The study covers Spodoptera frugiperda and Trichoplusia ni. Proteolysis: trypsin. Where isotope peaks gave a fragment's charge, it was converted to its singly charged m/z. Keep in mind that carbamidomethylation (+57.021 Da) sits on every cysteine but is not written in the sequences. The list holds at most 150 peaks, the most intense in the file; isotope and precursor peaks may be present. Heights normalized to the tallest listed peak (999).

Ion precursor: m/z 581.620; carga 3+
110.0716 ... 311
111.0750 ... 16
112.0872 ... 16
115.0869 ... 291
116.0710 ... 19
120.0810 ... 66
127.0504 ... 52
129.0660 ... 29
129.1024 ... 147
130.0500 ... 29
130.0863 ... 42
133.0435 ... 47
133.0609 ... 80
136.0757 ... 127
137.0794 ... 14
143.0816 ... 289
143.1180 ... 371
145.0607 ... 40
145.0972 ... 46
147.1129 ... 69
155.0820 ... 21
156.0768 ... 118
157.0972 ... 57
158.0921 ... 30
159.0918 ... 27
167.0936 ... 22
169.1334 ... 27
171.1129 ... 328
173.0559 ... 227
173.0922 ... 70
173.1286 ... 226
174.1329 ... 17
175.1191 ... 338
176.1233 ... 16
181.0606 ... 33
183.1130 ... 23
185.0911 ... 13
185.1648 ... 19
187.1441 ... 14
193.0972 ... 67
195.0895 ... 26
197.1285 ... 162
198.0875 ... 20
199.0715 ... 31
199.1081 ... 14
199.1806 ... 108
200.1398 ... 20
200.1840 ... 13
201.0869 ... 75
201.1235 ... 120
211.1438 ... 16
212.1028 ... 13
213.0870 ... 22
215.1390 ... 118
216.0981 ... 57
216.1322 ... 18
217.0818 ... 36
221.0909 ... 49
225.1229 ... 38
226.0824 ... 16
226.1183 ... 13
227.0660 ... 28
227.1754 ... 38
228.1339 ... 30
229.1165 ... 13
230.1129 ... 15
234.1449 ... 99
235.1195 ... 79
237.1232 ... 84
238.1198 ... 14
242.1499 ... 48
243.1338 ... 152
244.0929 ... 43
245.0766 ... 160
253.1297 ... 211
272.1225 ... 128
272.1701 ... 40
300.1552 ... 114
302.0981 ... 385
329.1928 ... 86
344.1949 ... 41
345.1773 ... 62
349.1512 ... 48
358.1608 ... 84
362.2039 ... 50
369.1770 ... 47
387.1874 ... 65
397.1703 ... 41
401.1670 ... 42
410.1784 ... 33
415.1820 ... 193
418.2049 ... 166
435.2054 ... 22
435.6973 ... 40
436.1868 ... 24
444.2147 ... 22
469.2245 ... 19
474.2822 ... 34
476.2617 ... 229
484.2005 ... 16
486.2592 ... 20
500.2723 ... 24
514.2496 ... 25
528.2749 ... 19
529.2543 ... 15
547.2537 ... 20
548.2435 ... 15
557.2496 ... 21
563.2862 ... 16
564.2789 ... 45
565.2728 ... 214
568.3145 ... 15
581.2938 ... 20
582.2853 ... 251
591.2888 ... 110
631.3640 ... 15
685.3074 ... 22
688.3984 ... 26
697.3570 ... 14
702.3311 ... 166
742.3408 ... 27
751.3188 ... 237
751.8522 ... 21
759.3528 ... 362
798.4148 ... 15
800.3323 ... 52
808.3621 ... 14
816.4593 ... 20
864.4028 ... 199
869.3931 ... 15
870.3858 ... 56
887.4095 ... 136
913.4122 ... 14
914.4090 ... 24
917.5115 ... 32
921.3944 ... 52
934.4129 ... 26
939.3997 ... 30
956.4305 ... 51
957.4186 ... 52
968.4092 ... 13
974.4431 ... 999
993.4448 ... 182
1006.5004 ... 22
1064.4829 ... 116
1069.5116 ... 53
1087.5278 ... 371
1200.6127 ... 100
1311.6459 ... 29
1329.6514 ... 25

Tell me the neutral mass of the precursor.
Computed: 1741.838 Da. Method: (m/z − 1.00728) × 3.

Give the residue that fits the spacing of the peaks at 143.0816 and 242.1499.
A difference of 99.0683 is observed; it matches valine (V), residue mass 99.0684.

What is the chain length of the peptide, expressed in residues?
Peptide length = 17 residues.

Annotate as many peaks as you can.
y1 +R 175.12, y4 +GAD 418.20, y5 +F 565.27, y6 +H 702.33, y7 +G 759.35, y8 +Q 887.41, y9 +S 974.44, y10 +I 1087.53, y11 +L 1200.61, y12 +E 1329.65, b2 +AA 143.08, b3 +V 242.15, y1-NH3 158.09, y5-NH3 548.24, y6-NH3 685.31, y8-H2O 869.39, y8-NH3 870.39, y8-H2O++ 435.21, y8-NH3++ 435.70, y9-H2O 956.43, y9-NH3 957.42, y10-H2O 1069.51, y12-H2O 1311.65, a2 115.09, internal AVG 228.13, internal GAD 244.09, internal VGD 272.12, internal GDE 302.10, internal DEL 358.16, internal VGDE 401.17, internal SQGH 410.18, internal GDEL 415.18, imm H 110.07, imm R-NH3 112.09, imm F 120.08, imm H 13C 111.08, y1 13C 176.12

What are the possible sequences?
AAVGDELISQGHFGADR
Reliability: near certain
Alternative assignments: none

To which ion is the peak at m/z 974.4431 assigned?
The ion y9 gives the peak at m/z 974.4431; it corresponds to the last 9 residues (SQGHFGADR), charge 1+.